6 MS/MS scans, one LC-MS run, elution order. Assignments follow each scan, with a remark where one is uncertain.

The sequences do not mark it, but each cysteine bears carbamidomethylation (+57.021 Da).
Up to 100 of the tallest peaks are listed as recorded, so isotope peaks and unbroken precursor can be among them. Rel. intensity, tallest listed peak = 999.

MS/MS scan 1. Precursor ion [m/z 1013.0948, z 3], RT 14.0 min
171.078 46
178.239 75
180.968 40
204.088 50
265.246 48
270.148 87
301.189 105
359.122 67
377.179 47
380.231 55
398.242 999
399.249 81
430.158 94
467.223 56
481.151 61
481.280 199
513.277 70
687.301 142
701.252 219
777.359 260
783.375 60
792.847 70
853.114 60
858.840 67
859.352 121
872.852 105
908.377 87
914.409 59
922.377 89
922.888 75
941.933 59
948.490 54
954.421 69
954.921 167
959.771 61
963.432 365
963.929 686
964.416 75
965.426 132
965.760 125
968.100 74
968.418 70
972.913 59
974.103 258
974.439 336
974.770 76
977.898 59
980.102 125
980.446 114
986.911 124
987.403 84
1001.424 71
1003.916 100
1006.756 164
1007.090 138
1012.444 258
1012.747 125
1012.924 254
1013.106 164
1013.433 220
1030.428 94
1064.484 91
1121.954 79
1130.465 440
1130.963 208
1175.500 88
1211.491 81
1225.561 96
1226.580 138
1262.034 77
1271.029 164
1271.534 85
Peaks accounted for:
398.242	y4+
1130.465	b23++
777.359	y7+
1130.963	b23++ 13C
481.280	y5-H3PO4+
1271.029	b26-H3PO4++
1006.756	parent-H2O+++
687.301	b7+
1007.090	parent-H2O+++ 13C
980.102	parent-H3PO4+++
986.911	b20++
859.352	b9+
872.852	b18++
301.189	y3+
1030.428	b21++
430.158	b5+
1064.484	y10+
922.377	b19++
1175.500	y23++
1271.534	b26-H3PO4++ 13C
1211.491	b13+
399.249	y4+ 13C
1121.954	b23-NH3++
792.847	b17++
359.122	b4+
977.898	b20-H2O++
972.913	y18-H2O++
380.231	y4-H2O+
ID: GADDAKEGDGASHTSQGCVESAEPTT[Phospho]PPGK isolated at M+1
How sure: high, 90%
Matched intensity: 44%; Protein's organism: Mus musculus

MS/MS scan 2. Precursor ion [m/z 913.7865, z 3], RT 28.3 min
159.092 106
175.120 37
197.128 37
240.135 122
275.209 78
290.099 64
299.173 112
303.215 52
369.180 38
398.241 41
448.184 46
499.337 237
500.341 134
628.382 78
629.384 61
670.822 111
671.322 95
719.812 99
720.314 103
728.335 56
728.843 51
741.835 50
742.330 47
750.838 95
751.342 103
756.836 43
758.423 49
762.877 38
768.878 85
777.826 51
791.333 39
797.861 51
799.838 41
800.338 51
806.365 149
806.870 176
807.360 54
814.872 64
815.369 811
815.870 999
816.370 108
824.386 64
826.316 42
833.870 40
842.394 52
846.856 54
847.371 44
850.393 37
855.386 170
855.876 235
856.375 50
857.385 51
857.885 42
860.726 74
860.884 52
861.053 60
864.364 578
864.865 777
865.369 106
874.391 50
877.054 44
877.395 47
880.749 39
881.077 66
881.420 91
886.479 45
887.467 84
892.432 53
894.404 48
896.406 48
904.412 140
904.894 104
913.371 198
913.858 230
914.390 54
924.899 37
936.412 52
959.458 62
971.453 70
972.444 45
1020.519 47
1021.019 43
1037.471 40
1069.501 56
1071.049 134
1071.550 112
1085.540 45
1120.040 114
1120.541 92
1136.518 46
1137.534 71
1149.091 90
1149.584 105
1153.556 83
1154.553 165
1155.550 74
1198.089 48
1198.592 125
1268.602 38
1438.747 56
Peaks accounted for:
824.386	b11-H3PO4+
1268.602	y30++
175.120	y1+
ID: MAAT[Phospho]AGGGPGAAAGAVGAGGAAAASGLAVYRR isolated at M+1
How sure: very low, 25%
Competing matches: MAATAGGGPGAAAGAVGAGGAAAAS[Phospho]GLAVYRR isolated at M+1, very low, 25%; MAATAGGGPGAAAGAVGAGGAAAASGLAVY[Phospho]RR isolated at M+1, very low, 5%
The doubt is over which residue is modified.

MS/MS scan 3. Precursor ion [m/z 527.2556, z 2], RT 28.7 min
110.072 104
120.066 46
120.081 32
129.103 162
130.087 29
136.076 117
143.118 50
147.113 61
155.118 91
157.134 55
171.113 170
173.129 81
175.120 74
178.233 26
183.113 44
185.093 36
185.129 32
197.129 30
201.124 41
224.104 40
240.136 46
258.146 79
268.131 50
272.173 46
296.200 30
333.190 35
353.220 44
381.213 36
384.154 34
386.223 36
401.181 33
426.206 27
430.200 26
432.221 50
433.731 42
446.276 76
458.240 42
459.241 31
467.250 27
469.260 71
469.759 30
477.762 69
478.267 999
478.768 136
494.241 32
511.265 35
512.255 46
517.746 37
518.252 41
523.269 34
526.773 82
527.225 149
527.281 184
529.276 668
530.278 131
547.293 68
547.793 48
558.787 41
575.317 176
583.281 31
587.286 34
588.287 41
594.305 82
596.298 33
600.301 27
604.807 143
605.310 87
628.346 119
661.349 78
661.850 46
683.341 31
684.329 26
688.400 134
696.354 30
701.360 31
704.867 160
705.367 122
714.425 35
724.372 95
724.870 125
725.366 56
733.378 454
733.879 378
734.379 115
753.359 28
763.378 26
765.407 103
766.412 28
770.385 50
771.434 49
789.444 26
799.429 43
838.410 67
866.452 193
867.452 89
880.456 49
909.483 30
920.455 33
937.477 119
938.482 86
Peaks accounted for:
478.267	parent-H3PO4++
575.317	y5+
478.768	parent-H3PO4++ 13C
688.400	y6+
446.276	y4+
175.120	y1+
268.131	b3-H3PO4+
771.434	y7-H2O+
518.252	parent-H2O++
381.213	b4-H3PO4+
386.223	y7-H2O++
333.190	y3+
789.444	y7+
ID: S[Phospho]PTLELASR
How sure: moderate, 70%
Competing matches: SPT[Phospho]LELASR, very low, 15%
The doubt is over which residue is modified.
Protein's organism: Mus musculus

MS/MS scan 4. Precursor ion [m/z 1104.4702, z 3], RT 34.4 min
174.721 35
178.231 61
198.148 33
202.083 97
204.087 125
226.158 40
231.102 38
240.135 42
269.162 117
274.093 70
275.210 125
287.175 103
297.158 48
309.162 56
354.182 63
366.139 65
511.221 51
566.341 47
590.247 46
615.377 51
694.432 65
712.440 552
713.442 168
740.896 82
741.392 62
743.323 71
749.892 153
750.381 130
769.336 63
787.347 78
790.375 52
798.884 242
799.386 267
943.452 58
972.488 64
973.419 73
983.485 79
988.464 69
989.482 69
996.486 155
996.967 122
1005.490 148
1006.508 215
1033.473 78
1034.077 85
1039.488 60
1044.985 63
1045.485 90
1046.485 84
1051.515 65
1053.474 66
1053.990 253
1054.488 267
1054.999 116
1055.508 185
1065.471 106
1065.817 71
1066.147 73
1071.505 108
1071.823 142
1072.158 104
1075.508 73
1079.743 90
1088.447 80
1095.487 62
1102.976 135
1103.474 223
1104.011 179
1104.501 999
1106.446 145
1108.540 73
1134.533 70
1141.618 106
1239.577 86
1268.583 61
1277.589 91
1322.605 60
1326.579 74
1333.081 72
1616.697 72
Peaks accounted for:
712.440	y6+
799.386	y14++ 13C
1054.488	y19-H3PO4++ 13C
1053.990	y19-H3PO4++
798.884	y14++
1055.508	y19-H3PO4++ 13C3
713.442	y6+ 13C
749.892	y14-H3PO4++
1106.446	b11+
275.210	y2+
1054.999	y19-H3PO4++ 13C2
1141.618	y11-H3PO4+
202.083	b3+
1239.577	y11+
1088.447	b11-H2O+
973.419	b10-H2O+
1108.540	y10+
743.323	b8-H2O+
1051.515	y9+
694.432	y6-H2O+
354.182	b5-H2O+
790.375	y14-NH3++
615.377	y5+
297.158	b4-H2O+
ID: GGSLGCQTETDPDTQS[Phospho]PPYMGATS[Phospho]PPKDKK isolated at M+1
How sure: moderate, 75%
Competing matches: GGSLGCQTETDPDT[Phospho]QSPPYMGATS[Phospho]PPKDKK isolated at M+1, very low, 10%
The doubt is over which residue is modified.
Protein's organism: Mus musculus

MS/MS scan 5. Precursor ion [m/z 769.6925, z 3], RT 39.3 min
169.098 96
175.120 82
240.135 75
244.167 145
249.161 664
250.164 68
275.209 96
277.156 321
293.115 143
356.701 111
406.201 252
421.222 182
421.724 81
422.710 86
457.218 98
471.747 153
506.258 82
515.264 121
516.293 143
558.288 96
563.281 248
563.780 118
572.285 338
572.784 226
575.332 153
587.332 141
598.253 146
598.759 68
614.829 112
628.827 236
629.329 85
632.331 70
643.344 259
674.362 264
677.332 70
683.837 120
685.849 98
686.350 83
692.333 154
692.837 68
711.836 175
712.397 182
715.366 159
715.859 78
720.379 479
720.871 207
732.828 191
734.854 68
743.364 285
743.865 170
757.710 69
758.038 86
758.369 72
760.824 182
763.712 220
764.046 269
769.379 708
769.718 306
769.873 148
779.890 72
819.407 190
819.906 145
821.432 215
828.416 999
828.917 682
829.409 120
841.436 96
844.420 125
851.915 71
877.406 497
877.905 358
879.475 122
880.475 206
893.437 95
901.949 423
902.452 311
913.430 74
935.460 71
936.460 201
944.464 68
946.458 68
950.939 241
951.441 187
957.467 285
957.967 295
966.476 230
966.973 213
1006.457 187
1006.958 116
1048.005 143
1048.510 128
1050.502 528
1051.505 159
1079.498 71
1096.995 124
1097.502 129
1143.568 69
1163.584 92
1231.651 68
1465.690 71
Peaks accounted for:
828.416	y14-H3PO4++
828.917	y14-H3PO4++ 13C
249.161	a2+
877.406	y14++
901.949	y15-H3PO4++
877.905	y14++ 13C
277.156	b2+
902.452	y15-H3PO4++ 13C
406.201	b3+
950.939	y15++
966.476	y16-H3PO4++
966.973	y16-H3PO4++ 13C
951.441	y15++ 13C
1006.457	y16-H2O++
715.366	y12-H3PO4++
1048.005	y17-H3PO4++
1097.502	y17++ 13C
1048.510	y17-H3PO4++ 13C
1096.995	y17++
1006.958	y16-H2O++ 13C
275.209	y2+
779.890	y13-H3PO4++
250.164	a2+ 13C
1231.651	y10+
ID: IYEFPET[Phospho]DDEEENKLVKK isolated at M+1
How sure: very high, 99%
Matched intensity: 36%; Protein's organism: Mus musculus

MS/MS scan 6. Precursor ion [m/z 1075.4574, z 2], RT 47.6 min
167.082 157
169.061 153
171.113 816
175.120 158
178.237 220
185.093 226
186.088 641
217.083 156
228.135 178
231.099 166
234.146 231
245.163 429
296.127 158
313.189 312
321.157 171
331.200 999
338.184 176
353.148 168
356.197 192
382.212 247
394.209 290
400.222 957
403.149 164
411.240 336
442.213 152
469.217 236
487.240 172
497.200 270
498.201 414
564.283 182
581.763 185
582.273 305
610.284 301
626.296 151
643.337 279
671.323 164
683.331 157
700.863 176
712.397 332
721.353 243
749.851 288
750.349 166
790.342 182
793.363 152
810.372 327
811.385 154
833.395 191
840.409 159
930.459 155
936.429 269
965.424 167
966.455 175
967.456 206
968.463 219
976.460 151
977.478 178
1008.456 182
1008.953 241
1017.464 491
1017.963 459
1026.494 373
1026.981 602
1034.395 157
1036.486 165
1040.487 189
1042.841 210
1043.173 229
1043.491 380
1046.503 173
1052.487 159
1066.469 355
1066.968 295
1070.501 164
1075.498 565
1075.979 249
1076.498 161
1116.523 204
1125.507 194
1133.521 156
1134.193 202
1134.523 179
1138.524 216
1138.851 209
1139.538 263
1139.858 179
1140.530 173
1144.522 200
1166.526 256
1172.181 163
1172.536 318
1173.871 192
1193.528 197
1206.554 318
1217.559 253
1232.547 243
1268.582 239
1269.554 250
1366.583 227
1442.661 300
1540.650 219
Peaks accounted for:
400.222	y3-NH3+
1026.494	parent-H3PO4++
1066.469	parent-H2O++
610.284	b5+
1442.661	y13-H3PO4+
1066.968	parent-H2O++ 13C
643.337	y5+
497.200	b4+
1268.582	y11-H3PO4+
1366.583	y11+
1540.650	y13+
231.099	b2+
175.120	y1+
ID: ETEHISSPWGESS[Phospho]PEELR
How sure: very low, 30%
Competing matches: ETEHISSPWGES[Phospho]SPEELR, very low, 15%
The doubt is over which residue is modified.

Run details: Species of origin: Mus musculus. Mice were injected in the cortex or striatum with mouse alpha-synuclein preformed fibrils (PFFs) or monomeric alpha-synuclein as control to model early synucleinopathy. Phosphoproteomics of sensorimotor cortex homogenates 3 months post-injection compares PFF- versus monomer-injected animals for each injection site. Sample details: strain: C57; material: sensorimotor cortex homogenate; treatment: alpha-synuclein preformed fibrils; time: 3 months post-injection; extract: phosphopeptide enrichment (PolyMAC). enzyme=trypsin. Fragment spectra were generated by HCD and measured on Orbitrap Fusion Lumos.